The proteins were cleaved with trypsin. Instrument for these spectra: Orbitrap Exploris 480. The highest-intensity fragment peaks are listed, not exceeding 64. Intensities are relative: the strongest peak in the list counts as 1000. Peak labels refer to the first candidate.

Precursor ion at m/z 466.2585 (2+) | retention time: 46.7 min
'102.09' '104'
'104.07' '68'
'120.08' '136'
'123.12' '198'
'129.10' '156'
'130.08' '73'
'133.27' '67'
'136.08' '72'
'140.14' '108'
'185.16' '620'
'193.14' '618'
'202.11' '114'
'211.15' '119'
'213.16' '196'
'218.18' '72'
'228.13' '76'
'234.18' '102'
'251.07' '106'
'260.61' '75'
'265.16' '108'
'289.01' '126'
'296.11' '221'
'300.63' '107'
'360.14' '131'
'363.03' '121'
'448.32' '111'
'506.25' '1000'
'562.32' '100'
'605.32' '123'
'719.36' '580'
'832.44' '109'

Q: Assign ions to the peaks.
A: 185.16 [a2], 211.15 [int. PL], 213.16 [b2], 228.13 [int. LN], 296.11 [y2], 360.14 [int. PLC(+45.99)], 506.25 [y4], 605.32 [y5], 719.36 [y6], 832.44 [y7]

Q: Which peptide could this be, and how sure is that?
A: VLNVPLC(+45.99)K
P(correct): 99%

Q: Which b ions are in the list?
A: b2.